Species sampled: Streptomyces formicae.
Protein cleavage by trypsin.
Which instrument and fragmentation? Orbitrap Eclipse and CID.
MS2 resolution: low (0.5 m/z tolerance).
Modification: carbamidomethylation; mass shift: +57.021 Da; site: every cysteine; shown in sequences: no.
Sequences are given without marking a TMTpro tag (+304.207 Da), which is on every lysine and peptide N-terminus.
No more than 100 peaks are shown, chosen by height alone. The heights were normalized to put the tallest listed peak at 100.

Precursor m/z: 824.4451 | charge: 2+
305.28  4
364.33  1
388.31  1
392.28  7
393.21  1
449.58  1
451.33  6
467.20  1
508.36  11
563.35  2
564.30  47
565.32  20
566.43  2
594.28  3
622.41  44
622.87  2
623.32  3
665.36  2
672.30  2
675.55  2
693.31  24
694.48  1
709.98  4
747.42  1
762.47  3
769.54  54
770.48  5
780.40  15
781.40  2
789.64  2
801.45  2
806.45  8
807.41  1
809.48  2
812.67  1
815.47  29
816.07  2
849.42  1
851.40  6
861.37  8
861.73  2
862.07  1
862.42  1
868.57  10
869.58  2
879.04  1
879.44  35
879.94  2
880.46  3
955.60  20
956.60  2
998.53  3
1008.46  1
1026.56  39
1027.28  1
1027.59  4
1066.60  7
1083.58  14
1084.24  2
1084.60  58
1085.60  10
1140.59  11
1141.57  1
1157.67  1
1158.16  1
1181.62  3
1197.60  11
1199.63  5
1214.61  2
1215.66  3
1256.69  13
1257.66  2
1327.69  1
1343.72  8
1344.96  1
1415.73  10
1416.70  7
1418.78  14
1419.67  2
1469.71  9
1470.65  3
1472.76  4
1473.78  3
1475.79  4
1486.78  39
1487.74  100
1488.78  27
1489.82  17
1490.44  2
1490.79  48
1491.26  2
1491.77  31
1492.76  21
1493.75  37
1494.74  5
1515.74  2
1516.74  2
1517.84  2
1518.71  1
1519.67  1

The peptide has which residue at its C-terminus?
Lysine, K.

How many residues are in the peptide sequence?
Number of residues: 11.

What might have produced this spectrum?
SGDESVFGGGK
Confidence: confident

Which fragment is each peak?
451.33 y1, 508.36 y2, 622.41 y4, 769.54 y5, 868.57 y6, 955.60 y7, 1084.60 y8, 1199.63 y9, 1256.69 y10, 392.28 b1, 564.30 b3, 693.31 b4, 780.40 b5, 879.44 b6, 1026.56 b7, 1083.58 b8, 1140.59 b9, 1197.60 b10, 1066.60 y8-H2O, 1181.62 y9-H2O, 762.47 b5-H2O, 861.37 b6-H2O, 998.53 a7, 815.47 parent-H2O++, 393.21 b1 isotope, 694.48 b4 isotope, 770.48 y5 isotope, 781.40 b5 isotope, 869.58 y6 isotope, 956.60 y7 isotope, 1085.60 y8 isotope, 1141.57 b9 isotope, 1257.66 y10 isotope

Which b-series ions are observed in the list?
b1, b3, b4, b5, b6, b7, b8, b9 and b10.